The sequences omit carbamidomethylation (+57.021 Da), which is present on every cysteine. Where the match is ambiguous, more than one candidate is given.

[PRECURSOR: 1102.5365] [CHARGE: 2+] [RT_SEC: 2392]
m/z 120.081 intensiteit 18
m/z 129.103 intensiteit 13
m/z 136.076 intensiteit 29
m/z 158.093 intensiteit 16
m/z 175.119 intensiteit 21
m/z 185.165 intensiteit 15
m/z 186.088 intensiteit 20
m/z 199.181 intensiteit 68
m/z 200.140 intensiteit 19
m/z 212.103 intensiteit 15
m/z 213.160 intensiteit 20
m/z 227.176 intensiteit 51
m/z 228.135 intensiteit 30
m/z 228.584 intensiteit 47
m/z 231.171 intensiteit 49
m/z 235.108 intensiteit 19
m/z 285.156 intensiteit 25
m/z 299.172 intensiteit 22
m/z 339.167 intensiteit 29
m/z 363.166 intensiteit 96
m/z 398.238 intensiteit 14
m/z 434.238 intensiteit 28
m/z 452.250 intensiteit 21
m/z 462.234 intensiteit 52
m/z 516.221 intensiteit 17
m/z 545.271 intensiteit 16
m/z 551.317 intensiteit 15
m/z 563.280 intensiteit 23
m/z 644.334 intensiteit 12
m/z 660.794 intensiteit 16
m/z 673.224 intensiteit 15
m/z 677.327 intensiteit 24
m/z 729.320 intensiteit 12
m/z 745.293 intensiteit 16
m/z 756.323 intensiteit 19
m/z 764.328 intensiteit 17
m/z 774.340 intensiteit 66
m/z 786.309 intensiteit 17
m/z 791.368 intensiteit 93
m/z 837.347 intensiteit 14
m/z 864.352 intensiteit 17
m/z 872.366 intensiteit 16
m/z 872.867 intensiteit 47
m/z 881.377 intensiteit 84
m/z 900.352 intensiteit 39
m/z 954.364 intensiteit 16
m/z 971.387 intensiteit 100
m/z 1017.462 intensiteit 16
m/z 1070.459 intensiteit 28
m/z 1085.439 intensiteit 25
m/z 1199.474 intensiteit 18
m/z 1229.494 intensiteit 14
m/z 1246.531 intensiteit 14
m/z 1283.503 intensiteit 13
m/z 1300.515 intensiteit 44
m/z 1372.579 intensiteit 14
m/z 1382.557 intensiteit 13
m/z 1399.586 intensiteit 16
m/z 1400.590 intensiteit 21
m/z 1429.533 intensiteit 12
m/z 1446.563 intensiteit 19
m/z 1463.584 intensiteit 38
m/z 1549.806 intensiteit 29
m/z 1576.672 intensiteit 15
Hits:
1) YAQVTNNPENDGCINAVLLV [99%]
Modified residues: only the fixed ones
Theoretical neutral mass: 2203.0579 Da
Error: +0.2 ppm
Intensity explained: 39%
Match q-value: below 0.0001
Source protein: Ribosome biogenesis protein NSA2 homolog (NSA2, O95478)
Residues: 241-260
Neutral mass: 2203.058 Da
Stretches of unproven order: Y1-A2, P8-E9, N10-D11, G12-C13, N15-L18, L19-V20
Labelled peaks: 231.171: y2, 235.108: b2, 363.166: b3, 462.234: b4, 563.280: b5, 677.327: b6, 791.368: b7, 1017.462: b9, 1246.531: b11, 1463.584: b13, 1576.672: b14, 213.160: y2-H2O, 545.271: b5-H2O, 774.340: b7-NH3, 1446.563: b13-NH3, 434.238: a4, 285.156: internal NAV, 299.172: internal AQV, 398.238: internal INAV, 673.224: internal PENDGC, 136.076: immonium Y

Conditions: Taxon: Homo sapiens. Sample conditions: material: stress granule immunoprecipitate; genotype: FUS P525L; treatment: anti-GFP pull-down (GFP-G3BP1); stress: sodium arsenite 0.5 mM. Protease for the digest: trypsin. Setup: Orbitrap Exploris 480, HCD.